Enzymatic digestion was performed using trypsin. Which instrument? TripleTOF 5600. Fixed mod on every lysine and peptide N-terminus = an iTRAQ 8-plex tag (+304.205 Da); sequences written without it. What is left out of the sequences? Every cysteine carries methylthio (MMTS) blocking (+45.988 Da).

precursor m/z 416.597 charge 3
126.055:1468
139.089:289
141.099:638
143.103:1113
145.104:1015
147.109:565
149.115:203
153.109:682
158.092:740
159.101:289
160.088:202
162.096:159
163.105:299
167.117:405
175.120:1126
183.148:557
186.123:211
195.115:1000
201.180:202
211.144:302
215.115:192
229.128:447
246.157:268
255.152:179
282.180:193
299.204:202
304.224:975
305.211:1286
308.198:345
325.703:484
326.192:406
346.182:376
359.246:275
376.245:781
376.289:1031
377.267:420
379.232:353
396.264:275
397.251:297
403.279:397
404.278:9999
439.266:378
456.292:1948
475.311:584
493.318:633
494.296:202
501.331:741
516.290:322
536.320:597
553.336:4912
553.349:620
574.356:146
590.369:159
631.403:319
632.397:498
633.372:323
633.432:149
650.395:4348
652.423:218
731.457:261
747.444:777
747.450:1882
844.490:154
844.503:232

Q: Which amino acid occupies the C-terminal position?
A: Residue: arginine (R).

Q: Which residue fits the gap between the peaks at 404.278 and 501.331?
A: Peak-to-peak difference 97.053; matches proline (P), residue mass 97.053.

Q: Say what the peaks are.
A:
175.12,y1+ +R
246.16,y2+ +A
359.25,y3+ +I
456.29,y4+ +P
553.35,y5+ +P
650.40,y6+ +P
325.70,y6++
747.45,y7+ +P
844.50,y8+ +P
404.28,b1+ +V
501.33,b2+ +P
158.09,y1-NH3+
229.13,y2-NH3+
439.27,y4-NH3+
536.32,y5-NH3+
633.37,y6-NH3+
376.29,a1+
167.12,internal-PP-CO
183.15,internal-PI-CO
195.12,internal-PP
211.14,internal-PI
282.18,internal-PIA
308.20,internal-PPI
379.23,internal-PPIA
305.21,whole tag

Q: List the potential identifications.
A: VPPPPPIAR [99%]

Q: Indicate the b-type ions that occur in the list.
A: b1 and b2.

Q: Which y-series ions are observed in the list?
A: y1, y2, y3, y4, y5, y6, y7 and y8.

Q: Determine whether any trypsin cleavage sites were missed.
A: There are none.

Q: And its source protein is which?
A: Heterogeneous nuclear ribonucleoproteins C1/C2 (HNRNPC, P07910), residues 143 to 151.